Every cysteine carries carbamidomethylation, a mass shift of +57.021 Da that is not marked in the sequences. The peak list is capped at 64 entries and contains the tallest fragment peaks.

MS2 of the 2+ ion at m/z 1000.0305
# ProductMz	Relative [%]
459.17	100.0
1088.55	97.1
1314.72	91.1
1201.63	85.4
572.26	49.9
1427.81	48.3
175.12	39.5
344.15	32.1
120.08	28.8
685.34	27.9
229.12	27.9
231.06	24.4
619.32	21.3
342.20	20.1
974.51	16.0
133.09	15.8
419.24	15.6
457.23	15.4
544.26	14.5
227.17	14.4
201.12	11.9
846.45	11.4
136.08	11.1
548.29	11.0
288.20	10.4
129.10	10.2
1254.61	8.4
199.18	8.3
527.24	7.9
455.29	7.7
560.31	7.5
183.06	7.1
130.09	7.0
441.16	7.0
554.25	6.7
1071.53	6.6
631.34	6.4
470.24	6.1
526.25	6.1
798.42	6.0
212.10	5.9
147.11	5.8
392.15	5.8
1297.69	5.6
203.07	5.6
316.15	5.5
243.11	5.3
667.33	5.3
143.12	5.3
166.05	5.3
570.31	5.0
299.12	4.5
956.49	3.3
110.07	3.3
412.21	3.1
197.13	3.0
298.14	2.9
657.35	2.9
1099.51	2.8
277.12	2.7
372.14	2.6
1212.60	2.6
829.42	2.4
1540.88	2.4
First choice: DDIDIILINQNIAEMIR, 99%
Mods: none; Formula: C86H147N23O29S; Precursor mass error: +0.4 ppm; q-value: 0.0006; Stretches of unproven order: N11-I12
Annotated peaks:
  175.12 y(1)
  199.18 internal II-CO
  201.12 internal DI-CO
  203.07 a(2)
  227.17 internal II
  229.12 internal DI
  231.06 b(2)
  243.11 internal NQ
  288.20 y(2)
  316.15 a(3)
  342.20 internal IDI
  344.15 b(3)
  419.24 y(3)
  441.16 b(4)-H2O
  455.29 internal IDII
  457.23 internal DIDI
  459.17 b(4)
  470.24 internal INQN
  544.26 a(5)
  548.29 y(4)
  554.25 b(5)-H2O
  572.26 b(5)
  619.32 y(5)
  657.35 a(6)
  667.33 b(6)-H2O
  685.34 b(6)
  798.42 b(7)
  829.42 y(7)-NH3
  846.45 y(7)
  974.51 y(8)
  1071.53 y(9)-NH3
  1088.55 y(9)
  1201.63 y(10)
  1297.69 y(11)-NH3
  1314.72 y(11)
  1427.81 y(12)
  1540.88 y(13)

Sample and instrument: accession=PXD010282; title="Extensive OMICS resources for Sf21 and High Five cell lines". Species in the dataset: Spodoptera frugiperda and Trichoplusia ni. Sample conditions: strain: Sf21; material: cells; extract: tryptic peptides, high pH reversed-phase prefractionated; method: MaxQuant Andromeda peak list, HCD FTMS. Proteolysis: trypsin. Fragments with a clear isotope pattern were recalculated as singly charged ions.